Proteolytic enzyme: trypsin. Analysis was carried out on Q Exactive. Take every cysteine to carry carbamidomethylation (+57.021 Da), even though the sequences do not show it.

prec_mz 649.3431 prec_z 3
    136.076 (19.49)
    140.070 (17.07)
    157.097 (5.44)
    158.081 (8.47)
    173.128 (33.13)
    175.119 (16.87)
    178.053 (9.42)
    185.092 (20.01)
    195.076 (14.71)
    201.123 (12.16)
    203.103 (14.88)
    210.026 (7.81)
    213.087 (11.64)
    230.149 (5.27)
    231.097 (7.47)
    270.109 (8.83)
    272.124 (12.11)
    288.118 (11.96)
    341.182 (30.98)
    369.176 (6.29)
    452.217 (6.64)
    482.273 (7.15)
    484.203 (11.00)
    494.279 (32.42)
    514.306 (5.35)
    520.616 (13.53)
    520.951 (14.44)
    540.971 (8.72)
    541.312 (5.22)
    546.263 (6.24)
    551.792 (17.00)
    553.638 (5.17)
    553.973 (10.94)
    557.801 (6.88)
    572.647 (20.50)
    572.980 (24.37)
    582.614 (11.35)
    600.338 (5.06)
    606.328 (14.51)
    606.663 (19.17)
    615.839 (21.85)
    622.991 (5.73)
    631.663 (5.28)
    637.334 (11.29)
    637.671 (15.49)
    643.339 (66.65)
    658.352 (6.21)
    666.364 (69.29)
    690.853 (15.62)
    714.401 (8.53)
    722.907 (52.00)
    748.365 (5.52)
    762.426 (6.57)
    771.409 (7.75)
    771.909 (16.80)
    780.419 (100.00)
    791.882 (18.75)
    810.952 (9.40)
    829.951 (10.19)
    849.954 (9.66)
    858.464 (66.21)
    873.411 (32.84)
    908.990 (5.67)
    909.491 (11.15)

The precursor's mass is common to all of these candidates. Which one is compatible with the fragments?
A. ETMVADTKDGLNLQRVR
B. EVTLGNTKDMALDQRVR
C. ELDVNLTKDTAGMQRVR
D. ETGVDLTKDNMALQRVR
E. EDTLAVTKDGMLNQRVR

The answer is D.

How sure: 99%
Annotated peaks:
  780.419 y13²⁺
  666.364 y11²⁺
  643.339 p-H2O³⁺
  858.464 y15²⁺
  722.907 y12²⁺
  494.279 y8²⁺
  572.980 y15³⁺ 13C
  615.839 y10²⁺
  572.647 y15³⁺
  606.663 y16³⁺ 13C
  551.792 y9²⁺
  175.119 y1
  771.909 y13-NH3²⁺
  203.103 a2
  606.328 y16³⁺
  272.124 internal GVD
  288.118 b3
  213.087 b2-H2O
  909.491 y16²⁺ 13C
  484.203 b5-H2O
  829.951 y14²⁺
  849.954 y15-NH3²⁺
  270.109 b3-H2O
  771.409 y13-H2O²⁺
  231.097 b2
  369.176 b4-H2O
  908.990 y16²⁺
  157.097 internal GV
  230.149 internal TK
  553.638 y14³⁺